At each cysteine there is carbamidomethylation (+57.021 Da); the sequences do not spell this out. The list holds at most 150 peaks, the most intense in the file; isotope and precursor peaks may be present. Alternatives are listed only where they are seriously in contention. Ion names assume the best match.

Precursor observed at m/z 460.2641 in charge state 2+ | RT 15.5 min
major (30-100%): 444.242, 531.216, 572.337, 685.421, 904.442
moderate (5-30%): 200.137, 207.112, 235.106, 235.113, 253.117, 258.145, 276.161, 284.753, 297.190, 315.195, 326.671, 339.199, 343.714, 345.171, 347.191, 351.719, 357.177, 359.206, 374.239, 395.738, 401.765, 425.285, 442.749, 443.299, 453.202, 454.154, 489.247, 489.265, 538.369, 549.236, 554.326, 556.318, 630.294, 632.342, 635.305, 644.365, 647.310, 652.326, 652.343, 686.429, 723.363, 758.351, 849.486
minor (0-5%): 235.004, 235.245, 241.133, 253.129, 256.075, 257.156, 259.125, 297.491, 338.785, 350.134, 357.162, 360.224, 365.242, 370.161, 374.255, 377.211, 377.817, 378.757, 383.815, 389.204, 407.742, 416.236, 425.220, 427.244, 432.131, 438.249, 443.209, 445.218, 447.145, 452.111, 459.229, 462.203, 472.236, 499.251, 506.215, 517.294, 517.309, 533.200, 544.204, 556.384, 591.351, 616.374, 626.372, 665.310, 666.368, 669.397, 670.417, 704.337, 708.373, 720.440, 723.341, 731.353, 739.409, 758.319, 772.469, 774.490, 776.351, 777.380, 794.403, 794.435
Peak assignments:
347.19,y3 +AKE
444.24,y4 +P
572.34,y5 +K
685.42,y6 +L
235.11,b2 +AY
772.47,b7
258.15,y2-H2O
259.13,y2-NH3
554.33,y5-H2O
416.24,y7-NH3²⁺
207.11,a2
297.19,internal KPA
425.29,internal KPAK
686.43,y6+i
Proposed peptide: AYLKPAKE [99%]
Molecular formula: C43H70N10O12
Share of listed intensity explained: 37%

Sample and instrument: The sample was obtained from Caulobacter vibrioides NA1000. Experimental condition: strain: NA1000; medium: PYE. Digest: trypsin. MS used: timsTOF Pro.